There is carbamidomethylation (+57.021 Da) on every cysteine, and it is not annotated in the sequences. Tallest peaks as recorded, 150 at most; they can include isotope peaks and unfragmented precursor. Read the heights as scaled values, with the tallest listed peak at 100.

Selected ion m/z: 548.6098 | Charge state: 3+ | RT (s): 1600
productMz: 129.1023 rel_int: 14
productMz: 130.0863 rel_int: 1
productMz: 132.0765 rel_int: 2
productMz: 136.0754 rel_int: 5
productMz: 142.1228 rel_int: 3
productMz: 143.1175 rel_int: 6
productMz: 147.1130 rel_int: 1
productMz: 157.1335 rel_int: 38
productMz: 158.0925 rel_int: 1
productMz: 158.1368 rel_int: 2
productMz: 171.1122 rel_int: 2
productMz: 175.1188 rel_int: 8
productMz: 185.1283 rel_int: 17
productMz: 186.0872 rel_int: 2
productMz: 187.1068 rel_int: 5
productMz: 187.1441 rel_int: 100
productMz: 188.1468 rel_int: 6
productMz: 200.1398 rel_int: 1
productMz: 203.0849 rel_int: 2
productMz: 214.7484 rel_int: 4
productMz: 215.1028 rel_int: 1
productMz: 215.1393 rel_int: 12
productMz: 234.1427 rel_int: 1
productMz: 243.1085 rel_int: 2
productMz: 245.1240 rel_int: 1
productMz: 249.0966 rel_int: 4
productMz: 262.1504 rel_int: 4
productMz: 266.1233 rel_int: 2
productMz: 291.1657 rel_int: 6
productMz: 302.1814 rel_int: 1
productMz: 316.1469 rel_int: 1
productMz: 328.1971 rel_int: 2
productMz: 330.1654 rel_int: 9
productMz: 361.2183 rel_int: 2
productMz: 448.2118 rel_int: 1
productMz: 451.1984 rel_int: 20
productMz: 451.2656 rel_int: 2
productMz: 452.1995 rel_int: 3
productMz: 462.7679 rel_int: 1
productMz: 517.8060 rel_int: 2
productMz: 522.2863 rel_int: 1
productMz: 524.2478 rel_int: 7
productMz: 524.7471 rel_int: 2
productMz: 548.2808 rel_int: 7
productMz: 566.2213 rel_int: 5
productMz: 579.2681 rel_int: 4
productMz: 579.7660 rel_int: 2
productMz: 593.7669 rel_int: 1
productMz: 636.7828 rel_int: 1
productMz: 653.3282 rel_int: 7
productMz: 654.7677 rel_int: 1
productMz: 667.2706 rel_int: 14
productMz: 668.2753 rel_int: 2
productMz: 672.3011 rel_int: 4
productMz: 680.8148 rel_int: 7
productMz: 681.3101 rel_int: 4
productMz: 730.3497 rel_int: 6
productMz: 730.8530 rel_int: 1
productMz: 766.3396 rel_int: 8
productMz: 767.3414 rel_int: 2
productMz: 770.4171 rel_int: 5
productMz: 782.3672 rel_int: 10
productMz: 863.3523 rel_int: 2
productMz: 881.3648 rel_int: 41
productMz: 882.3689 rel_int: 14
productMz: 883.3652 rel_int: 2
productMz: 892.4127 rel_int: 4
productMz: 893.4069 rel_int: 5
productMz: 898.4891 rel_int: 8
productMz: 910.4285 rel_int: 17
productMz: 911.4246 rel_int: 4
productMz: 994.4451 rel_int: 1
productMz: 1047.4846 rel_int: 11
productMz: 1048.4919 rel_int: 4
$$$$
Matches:
#1 AIVANQHQEEYVSR (0.99)
Modifications: none | Elemental formula: C70H110N22O24 | Theoretical neutral mass: 1642.8063 Da | Precursor error: +0.8 ppm | Intensity explained: 35% | Bond coverage: 9 of 13 | From protein: Uncharacterized protein (DPMN_123942, A0A9D4JS11) | Organism: Dreissena polymorpha | Order taken from the database: A1-I2, A4-Q6, E10-Y11
Fragment annotation:
Imm-Y: 136.08
a_2: 157.13
y_1-NH3: 158.09
a_2 iso1: 158.14
y_1: 175.12
b_2: 185.13
y_2-NH3: 245.12
y_2: 262.15
y_3: 361.22
b_5-H2O: 451.27
y_8²⁺: 524.25
y_8²⁺ iso1: 524.75
y_9-H2O²⁺: 579.27
y_9-H2O²⁺ iso1: 579.77
y_10-NH3²⁺: 636.78
y_5: 653.33
y_11-NH3²⁺: 672.30
y_11²⁺: 680.81
y_11²⁺ iso1: 681.31
y_12²⁺: 730.35
y_12²⁺ iso1: 730.85
y_6: 782.37
y_7-H2O: 892.41
y_7-NH3: 893.41
y_7: 910.43
y_7 iso1: 911.42
y_8: 1047.48
y_8 iso1: 1048.49
Likely co-fragmented peptide: TIDVTDCGSK (2+, m/z 548.25): y_1 147.11, b_2 215.14, y_2 234.14, y_3 291.17, b_3 330.17, y_4 451.20, y_5 566.22, y_6 667.27, y_7 766.34, y_8 881.36, y_9 994.45

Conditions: Organism(s): Dreissena polymorpha. Enzymatic digestion was performed using trypsin. Mass spectrometer used: Q Exactive HF.